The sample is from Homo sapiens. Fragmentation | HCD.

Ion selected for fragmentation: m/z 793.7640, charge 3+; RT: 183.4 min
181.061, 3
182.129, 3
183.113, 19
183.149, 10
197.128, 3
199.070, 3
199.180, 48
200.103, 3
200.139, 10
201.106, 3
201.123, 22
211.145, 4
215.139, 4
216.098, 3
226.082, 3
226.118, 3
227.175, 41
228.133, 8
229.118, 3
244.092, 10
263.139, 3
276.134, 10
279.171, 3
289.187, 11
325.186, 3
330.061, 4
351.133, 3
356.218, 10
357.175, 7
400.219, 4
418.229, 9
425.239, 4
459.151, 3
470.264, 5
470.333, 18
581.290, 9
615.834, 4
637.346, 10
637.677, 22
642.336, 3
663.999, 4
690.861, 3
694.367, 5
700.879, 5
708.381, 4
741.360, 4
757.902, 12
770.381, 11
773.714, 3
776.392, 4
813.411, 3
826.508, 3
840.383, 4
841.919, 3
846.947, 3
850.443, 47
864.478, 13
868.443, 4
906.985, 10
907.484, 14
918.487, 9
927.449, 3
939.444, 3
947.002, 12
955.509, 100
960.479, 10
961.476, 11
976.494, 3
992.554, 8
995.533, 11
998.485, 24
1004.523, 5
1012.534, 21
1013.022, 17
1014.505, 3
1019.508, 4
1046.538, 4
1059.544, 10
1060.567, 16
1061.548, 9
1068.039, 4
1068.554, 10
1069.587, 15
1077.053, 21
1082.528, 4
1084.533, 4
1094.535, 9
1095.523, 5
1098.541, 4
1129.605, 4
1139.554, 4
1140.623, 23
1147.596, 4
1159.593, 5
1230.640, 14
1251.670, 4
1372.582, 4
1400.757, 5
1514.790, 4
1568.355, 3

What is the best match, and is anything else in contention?
LLENPLGQNGLTHQGLLYEAAK
Posterior probability: 0.99

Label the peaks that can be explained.
183.149 [PL-CO internal], 197.128 [LT-H2O internal], 199.180 [a2], 200.139 [y2-H2O], 201.106 [y4-NH3++], 201.123 [y2-NH3], 211.145 [PL internal], 215.139 [LT internal], 216.098 [EN-CO internal], 226.082 [EN-H2O internal], 227.175 [b2], 244.092 [EN internal], 289.187 [y3], 325.186 [NPL internal], 356.218 [b3], 357.175 [LEN internal], 400.219 [y4-H2O], 418.229 [y4], 470.264 [b4], 581.290 [y5], 615.834 [y11++], 694.367 [y6], 700.879 [y13++], 757.902 [y14++], 813.411 [y15-NH3++], 841.919 [y16-NH3++], 850.443 [y16++], 864.478 [y8], 906.985 [y17++], 907.484 [y17++ 13C], 947.002 [y18-NH3++], 955.509 [y18++], 992.554 [y9], 1012.534 [y19++], 1019.508 [b10-NH3], 1068.039 [y20-H2O++], 1068.554 [y20-NH3++], 1077.053 [y20++], 1129.605 [y10], 1230.640 [y11], 1400.757 [y13], 1514.790 [y14]